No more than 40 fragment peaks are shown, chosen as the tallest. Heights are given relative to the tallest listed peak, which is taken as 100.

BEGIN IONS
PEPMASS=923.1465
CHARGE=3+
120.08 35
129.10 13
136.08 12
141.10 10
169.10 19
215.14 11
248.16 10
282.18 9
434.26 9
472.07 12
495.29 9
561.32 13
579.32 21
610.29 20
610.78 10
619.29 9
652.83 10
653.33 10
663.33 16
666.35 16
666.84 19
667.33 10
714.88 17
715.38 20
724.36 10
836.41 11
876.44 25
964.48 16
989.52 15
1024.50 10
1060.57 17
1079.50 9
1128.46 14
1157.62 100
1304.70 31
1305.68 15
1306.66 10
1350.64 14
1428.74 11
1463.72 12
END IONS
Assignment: RLYQM(ox)QQN(deam)GTLLFPAINVNDSVTK [99%]
Mods: oxidation on M5 and deamidation on N8
Chemical formula: C121H195N33O39S
Monoisotopic mass: 2766.4011 Da
Intensity explained: 72%
Bond coverage: 14 of 23
Peak assignments: [(120.08, "F immonium"), (129.10, "y1-H2O"), (136.08, "Y immonium"), (141.10, "int. PA-CO"), (169.10, "int. PA"), (215.14, "int. TL"), (248.16, "y2"), (282.18, "int. PAI"), (434.26, "y4"), (495.29, "int. PAINV"), (561.32, "b4"), (579.32, "y11^2+"), (610.29, "b10-H2O^2+"), (610.78, "b10-NH3^2+"), (619.29, "b10^2+"), (663.33, "y6"), (836.41, "b6"), (876.44, "y8"), (964.48, "b7"), (989.52, "y9"), (1060.57, "y10"), (1079.50, "b8"), (1157.62, "y11"), (1304.70, "y12"), (1350.64, "b11"), (1463.72, "b12")]

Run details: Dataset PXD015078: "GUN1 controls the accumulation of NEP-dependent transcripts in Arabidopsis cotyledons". Organism: Arabidopsis thaliana. Recorded for this sample: strain: Col-0; genotype: wild type; material: seedlings (cotyledons); treatment: lincomycin; time: 6 days after sowing; extract: soluble protein fraction. Proteolysis was carried out with trypsin. Instrument of acquisition: Q Exactive.